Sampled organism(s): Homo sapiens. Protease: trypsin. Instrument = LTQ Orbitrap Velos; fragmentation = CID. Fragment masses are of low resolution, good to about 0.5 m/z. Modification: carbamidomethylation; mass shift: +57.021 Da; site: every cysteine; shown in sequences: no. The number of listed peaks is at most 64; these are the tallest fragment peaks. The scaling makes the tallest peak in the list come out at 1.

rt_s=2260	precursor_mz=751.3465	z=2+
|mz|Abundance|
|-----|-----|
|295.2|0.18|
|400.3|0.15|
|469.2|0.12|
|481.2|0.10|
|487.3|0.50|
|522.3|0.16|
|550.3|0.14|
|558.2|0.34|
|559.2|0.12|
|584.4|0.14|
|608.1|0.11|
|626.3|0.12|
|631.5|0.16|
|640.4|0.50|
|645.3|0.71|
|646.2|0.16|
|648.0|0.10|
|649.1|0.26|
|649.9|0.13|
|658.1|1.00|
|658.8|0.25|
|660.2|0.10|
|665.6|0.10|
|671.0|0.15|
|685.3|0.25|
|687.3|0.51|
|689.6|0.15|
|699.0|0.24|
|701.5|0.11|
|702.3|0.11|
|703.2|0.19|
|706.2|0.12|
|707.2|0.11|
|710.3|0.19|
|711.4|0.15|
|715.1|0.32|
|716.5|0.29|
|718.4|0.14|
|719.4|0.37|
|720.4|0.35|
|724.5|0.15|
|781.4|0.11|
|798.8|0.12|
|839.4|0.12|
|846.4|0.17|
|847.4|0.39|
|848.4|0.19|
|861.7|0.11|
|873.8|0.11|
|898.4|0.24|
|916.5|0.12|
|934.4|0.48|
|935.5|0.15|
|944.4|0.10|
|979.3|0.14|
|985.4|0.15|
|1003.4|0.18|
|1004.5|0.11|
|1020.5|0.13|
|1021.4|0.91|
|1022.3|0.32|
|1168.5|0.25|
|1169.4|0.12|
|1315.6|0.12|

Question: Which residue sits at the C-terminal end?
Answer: Arginine, R.

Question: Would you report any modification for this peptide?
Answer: Yes, the peptide has oxidation on M4 and a heavy SILAC label on R15.

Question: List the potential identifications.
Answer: SVFM[+15.9949]SSTTSASGTGR[+10.0083] - 0.99

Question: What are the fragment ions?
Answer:
487.3	y5
558.2	y6
645.3	y7
847.4	y9
934.4	y10
1021.4	y11
1168.5	y12
1315.6	y13
658.1	y13^2
481.2	b4
944.4	b9
469.2	y5-H2O
1003.4	y11-H2O
550.3	b5-H2O
839.4	b8-H2O
559.2	y6 isotope
646.2	y7 isotope
848.4	y9 isotope
935.5	y10 isotope
1004.5	y11-H2O isotope
1022.3	y11 isotope
1169.4	y12 isotope

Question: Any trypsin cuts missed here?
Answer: The peptide contains none.